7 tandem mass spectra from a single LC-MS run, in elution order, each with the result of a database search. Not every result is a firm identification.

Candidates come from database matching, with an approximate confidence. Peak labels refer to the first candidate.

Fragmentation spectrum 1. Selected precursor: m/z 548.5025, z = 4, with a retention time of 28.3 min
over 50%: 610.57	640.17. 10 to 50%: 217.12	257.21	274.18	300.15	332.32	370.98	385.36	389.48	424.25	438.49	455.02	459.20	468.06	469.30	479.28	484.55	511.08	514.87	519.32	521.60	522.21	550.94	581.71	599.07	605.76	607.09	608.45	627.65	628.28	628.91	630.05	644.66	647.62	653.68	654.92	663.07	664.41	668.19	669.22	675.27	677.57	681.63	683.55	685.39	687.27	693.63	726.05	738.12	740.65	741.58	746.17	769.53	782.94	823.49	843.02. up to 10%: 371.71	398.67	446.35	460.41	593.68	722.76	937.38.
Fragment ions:
y6	769.53
y10^2	627.65
y11^2	677.57
y12^2	726.05
y16^3	640.17
y17^3	693.63
b2	274.18
b8	937.38
b8^2	469.30
Possible sequences:
1) LC(cam)NTHN(deam)PVIEENSEDKYK	75%
2) LC(cam)N(deam)THNPVIEENSEDKYK	20%

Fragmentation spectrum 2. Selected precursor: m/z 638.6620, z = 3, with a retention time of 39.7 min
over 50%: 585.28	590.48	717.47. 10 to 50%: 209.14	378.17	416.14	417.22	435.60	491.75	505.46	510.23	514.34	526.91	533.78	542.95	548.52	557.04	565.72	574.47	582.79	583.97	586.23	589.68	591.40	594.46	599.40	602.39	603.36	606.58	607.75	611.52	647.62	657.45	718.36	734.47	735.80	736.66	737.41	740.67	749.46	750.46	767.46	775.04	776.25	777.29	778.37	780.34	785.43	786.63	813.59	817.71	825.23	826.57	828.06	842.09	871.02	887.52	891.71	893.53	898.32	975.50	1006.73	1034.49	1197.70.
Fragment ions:
y6	717.47
y8	887.52
y10^2	574.47
y13^2	735.80
y14^2	786.63
y16^2	893.53
b8	767.46
b10^2	514.34
b11^2	542.95
b12	1197.70
b12^2	599.40
b17^2	891.71
y5-18	585.28
b8-18	749.46
b10-18^2	505.46
b11-18^2	533.78
b12-18^2	590.48
y5-18 M+1	586.23
y6 M+1	718.36
Possible sequences:
1) AGTITSHVPYGINQKVN(deam)N	55%
2) AGTITSHVPYGINQ(deam)KVNN	20%
3) AGTITSHVPYGIN(deam)QKVNN	20%

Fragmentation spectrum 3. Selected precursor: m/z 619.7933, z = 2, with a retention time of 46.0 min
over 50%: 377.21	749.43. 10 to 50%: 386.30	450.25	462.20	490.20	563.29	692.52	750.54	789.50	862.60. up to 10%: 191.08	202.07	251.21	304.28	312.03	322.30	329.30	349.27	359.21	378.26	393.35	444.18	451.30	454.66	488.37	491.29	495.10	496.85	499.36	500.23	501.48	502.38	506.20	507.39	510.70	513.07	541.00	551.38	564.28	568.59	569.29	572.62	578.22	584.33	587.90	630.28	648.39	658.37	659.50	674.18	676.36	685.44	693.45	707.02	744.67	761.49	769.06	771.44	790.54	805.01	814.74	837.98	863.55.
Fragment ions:
y2	322.30
y3	393.35
y4	450.25
y5	563.29
y6	692.52
y7	749.43
y8	862.60
b3	377.21
b4	490.20
b6	676.36
b7	789.50
y2-18	304.28
b3-18	359.21
b6-18	658.37
b7-18	771.44
a3	349.27
a4	462.20
b3 M+1	378.26
y4 M+1	451.30
b4 M+1	491.29
y5 M+1	564.28
b6-18 M+1	659.50
y6 M+1	693.45
y7 M+1	750.54
b7 M+1	790.54
y8 M+1	863.55
Possible sequences:
1) TGW(diox)IGELGAM(ox)R	85%

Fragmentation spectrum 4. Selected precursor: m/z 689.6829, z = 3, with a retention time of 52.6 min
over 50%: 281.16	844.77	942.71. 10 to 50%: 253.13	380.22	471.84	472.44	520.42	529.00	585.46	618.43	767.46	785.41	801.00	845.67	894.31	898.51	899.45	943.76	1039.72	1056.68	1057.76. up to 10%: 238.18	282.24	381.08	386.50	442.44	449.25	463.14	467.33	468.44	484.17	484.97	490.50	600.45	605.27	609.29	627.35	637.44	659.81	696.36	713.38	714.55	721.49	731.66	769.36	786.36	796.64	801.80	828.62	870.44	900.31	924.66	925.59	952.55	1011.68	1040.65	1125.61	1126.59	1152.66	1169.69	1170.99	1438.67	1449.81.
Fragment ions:
y4	490.50
y5	618.43
y6	731.66
y7	845.67
y8	942.71
y8^2	471.84
y9	1056.68
y9^2	529.00
y10	1169.69
y10^2	585.46
y14^2	801.00
y15^2	844.77
y16^2	894.31
b2	281.16
b3	380.22
b4	467.33
b5	627.35
b7	785.41
b8	898.51
b9	1011.68
b10	1125.61
b13	1449.81
y4-18	472.44
y5-18	600.45
y7-17	828.62
y8-18	924.66
y8-17	925.59
y9-17	1039.72
b4-18	449.25
b5-18	609.29
b6-18	696.36
b7-18	767.46
a2	253.13
a8	870.44
b4 M+1	468.44
b7 M+1	786.36
b8 M+1	899.45
y8 M+1	943.76
y9 M+1	1057.76
Possible sequences:
1) C(pyrocam)HVSC(cam)SALLNPNLKETIK	75%

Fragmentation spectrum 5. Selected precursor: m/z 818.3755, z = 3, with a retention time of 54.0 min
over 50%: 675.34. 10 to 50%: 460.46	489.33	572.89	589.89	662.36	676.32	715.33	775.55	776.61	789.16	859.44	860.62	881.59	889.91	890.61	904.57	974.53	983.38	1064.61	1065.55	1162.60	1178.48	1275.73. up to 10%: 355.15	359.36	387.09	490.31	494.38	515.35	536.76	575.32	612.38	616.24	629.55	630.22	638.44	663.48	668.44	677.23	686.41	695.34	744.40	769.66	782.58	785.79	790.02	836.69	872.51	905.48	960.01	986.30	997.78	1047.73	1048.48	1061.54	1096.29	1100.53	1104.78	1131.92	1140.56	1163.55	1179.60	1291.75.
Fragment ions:
y3	359.36
y4	460.46
y5	575.32
y6	662.36
y7	776.61
y8	904.57
y9	1064.61
y10	1178.48
y10^2	589.89
y11	1291.75
y15^2	889.91
y16^2	983.38
b5	489.33
b6	675.34
b8	859.44
b9	1061.54
b10	1162.60
b11	1275.73
b11^2	638.44
b12^2	695.34
b13^2	775.55
b19^2	1104.78
y13-18^2	789.16
b10-18^2	572.89
b11-18^2	629.55
b12-18^2	686.41
y6 M+1	663.48
b6 M+1	676.32
b8 M+1	860.62
y8 M+1	905.48
b10 M+1	1163.55
y10 M+1	1179.60
Possible sequences:
1) RGM(ox)GAWPSW(ox)TLNC(cam)QNSDTLAR	65%
2) RGM(ox)GAWP(ox)SWTLNC(cam)QNSDTLAR	5%

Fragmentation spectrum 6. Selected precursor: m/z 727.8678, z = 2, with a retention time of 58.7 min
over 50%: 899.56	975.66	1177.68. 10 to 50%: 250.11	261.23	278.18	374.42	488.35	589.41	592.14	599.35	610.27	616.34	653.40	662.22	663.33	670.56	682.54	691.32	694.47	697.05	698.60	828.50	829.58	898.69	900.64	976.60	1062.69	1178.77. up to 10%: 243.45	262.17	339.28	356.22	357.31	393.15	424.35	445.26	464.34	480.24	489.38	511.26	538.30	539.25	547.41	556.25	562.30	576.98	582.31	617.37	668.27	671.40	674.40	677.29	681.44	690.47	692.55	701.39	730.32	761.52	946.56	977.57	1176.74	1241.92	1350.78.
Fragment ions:
y2	261.23
y3	374.42
y4	488.35
y5	616.34
y7	828.50
y8	975.66
y9	1062.69
y10	1177.68
y10^2	589.41
b2	278.18
b3	393.15
b4	480.24
y3-18	356.22
y3-17	357.31
b5-17	610.27
b10-18	1176.74
a2	250.11
a5 or y5-17	599.35
y4 M+1	489.38
y5 M+1	617.37
y7 M+1	829.58
y8 M+1	976.60
y10 M+1	1178.77
Possible sequences:
1) NYN(deam)SFVLQNLNK	98%

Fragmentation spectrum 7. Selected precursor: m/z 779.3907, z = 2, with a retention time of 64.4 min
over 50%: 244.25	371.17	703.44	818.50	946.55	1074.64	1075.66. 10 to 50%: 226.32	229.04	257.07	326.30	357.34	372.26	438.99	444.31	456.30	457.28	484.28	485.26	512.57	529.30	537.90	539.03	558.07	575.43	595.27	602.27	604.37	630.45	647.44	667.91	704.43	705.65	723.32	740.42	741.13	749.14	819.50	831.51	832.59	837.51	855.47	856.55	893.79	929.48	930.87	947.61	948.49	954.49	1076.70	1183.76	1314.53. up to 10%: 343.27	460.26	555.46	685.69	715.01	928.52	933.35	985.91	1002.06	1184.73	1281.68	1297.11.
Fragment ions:
y2	244.25
y3	357.34
y4	444.31
y5	604.37
y6	703.44
y7	818.50
y8	946.55
y9	1074.64
y9^2	537.90
b2	257.07
b3	371.17
b4	484.28
b6	740.42
b7	855.47
b8	954.49
y8-18	928.52
y8-17	929.48
b5-17	595.27
b6-17	723.32
b7-18	837.51
a4	456.30
a3 or y6-18^2	343.27
b3 M+1	372.26
y6 M+1	704.43
y7 M+1	819.50
b7 M+1	856.55
y8 M+1	947.61
y9 M+1	1075.66
Possible sequences:
1) C(pyrocam)LNIKQDVC(cam)SLPK	75%

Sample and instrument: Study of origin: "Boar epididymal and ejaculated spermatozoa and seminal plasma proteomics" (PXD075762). Sampled organism(s): Sus scrofa domesticus. Sample details: strain: Pietrain; material: epididymal spermatozoa; health: mature fertile; fraction: gel band 18; extract: SDS extraction, SDS-PAGE in-gel tryptic digest. Enzyme used for proteolysis: trypsin. Acquired on LTQ Orbitrap Velos with CID. Fragment m/z values are accurate only to about 0.5.